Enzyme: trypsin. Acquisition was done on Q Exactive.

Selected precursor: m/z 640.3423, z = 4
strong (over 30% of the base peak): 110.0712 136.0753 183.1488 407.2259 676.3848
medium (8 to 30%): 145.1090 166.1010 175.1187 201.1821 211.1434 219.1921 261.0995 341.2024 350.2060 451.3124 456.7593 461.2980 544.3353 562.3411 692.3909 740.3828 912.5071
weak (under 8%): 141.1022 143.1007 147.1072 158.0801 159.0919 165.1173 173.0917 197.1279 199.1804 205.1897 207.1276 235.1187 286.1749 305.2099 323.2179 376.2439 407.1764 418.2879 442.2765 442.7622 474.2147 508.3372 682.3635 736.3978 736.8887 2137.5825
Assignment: [iTRAQ8plex]-GVTHNVPIYEGYALPHAIM[Oxidation]R - 60% / [iTRAQ8plex]-GVTHNVPIYEGYALP[Oxidation]HAIMR - 20% / [iTRAQ8plex]-GVTHNVPIYEGYALPH[Oxidation]AIMR - 10%
Ion assignments (top candidate):
110.0712 → immonium H
136.0753 → immonium Y
175.1187 → y1
183.1488 → internal PI-28
197.1279 → internal VP
211.1434 → internal PI
235.1187 → internal PH
305.2099 → cleaved tag
341.2024 → b4-18(2+)
350.2060 → b4(2+)
407.2259 → b5(2+)
442.2765 → y4-64
456.7593 → b6(2+)
461.2980 → b2
544.3353 → b3-18
562.3411 → b3
676.3848 → y6-64
736.3978 → b11(2+)
740.3828 → y6
912.5071 → b6